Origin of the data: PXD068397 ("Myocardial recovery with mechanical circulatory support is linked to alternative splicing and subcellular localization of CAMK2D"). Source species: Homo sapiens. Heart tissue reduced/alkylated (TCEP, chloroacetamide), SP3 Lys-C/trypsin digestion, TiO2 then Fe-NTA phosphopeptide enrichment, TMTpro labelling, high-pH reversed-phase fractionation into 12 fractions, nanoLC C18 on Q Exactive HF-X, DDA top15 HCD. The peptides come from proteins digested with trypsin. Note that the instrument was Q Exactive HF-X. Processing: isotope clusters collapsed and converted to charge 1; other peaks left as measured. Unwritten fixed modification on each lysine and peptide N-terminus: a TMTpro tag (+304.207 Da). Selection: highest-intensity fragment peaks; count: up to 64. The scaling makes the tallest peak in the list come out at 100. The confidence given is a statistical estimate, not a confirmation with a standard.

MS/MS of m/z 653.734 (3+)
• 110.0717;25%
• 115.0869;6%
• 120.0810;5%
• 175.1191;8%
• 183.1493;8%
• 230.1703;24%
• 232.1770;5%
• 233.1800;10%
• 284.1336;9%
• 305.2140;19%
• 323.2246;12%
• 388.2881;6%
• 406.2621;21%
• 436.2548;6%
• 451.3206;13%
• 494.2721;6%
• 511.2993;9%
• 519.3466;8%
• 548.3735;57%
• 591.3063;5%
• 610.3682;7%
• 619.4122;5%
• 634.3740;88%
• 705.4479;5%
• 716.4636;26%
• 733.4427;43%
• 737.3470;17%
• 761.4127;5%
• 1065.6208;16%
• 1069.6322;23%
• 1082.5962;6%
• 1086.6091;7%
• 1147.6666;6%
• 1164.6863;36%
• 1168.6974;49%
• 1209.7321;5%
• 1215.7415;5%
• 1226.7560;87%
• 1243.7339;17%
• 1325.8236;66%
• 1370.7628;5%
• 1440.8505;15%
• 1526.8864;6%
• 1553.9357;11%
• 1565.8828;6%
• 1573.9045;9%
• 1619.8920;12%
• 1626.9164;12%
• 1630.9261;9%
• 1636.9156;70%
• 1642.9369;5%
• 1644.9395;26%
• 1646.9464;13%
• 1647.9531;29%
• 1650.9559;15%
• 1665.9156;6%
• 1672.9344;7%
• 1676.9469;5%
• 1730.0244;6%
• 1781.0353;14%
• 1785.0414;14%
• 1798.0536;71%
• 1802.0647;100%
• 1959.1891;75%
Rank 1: TIDVPISGRPAPK
Certainty: firm
Molecular formula: C76[13C]14H153N19[15N]4O24; Theoretical neutral mass: 1958.1810 Da; Matched intensity: 45%; Taxon: Homo sapiens; Observed mass: 1958.180 Da; Residues the ladder does not order: P5-R9
Fragment annotation:
305.2140 → cleaved tag
406.2621 → b1
451.3206 → y1
511.2993 → int(PISGR)
519.3466 → b2
548.3735 → y2
619.4122 → y3
634.3740 → b3
705.4479 → a4
716.4636 → y4
733.4427 → b4
1069.6322 → b8-H2O
1209.7321 → y9-NH3
1215.7415 → a9
1226.7560 → y9
1243.7339 → b9
1325.8236 → y10
1440.8505 → y11
1553.9357 → y12
1959.1891 → precursor